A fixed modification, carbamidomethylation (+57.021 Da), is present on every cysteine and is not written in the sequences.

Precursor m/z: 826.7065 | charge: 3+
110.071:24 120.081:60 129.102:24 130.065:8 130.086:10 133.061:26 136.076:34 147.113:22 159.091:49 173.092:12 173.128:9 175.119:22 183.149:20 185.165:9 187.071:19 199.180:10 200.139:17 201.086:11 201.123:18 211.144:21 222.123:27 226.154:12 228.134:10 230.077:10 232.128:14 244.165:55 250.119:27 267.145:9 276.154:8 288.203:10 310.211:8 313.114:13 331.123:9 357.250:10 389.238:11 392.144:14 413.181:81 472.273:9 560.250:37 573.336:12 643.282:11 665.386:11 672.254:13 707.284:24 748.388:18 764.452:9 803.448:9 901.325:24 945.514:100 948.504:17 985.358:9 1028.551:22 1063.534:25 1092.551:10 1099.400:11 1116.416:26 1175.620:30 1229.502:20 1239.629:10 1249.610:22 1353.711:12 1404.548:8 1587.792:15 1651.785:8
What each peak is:
imm. F: 120.081
y2: 244.165
imm. W: 159.091
b9: 1116.416
y9: 1063.534
b7: 901.325
imm. H: 110.071
y1-18: 129.102
y1: 147.113
y10: 1249.610
b10: 1229.502
y6: 748.388
y8: 948.504
int. FED: 392.144
b5: 672.254
int. NDT-18: 313.114
y2-18: 226.154
b9-17: 1099.400
y3: 357.250
y1-17: 130.086
y4: 472.273
b8-17: 985.358
int. NDT: 331.123
Putative IDs:
1. M(ox)CHNLNDTNIWDSLFEDLPK: 95%
Mass error: -0.6 ppm
Matched intensity: 39%
Backbone bonds with an ion: 11 of 19
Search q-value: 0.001
Measured neutral mass: 2477.098 Da
Termini: one end was not made by the enzyme

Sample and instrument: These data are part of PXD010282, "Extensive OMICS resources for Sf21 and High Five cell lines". Species in the dataset: Spodoptera frugiperda and Trichoplusia ni. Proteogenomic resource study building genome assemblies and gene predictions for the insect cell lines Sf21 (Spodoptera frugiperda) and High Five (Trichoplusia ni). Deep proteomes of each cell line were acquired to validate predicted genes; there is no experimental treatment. Sample details: strain: Sf21; material: cells; extract: tryptic peptides, high pH reversed-phase prefractionated; method: MaxQuant Andromeda peak list, HCD FTMS. The digestion used trypsin. Fragments with a clear isotope pattern were recalculated as singly charged ions.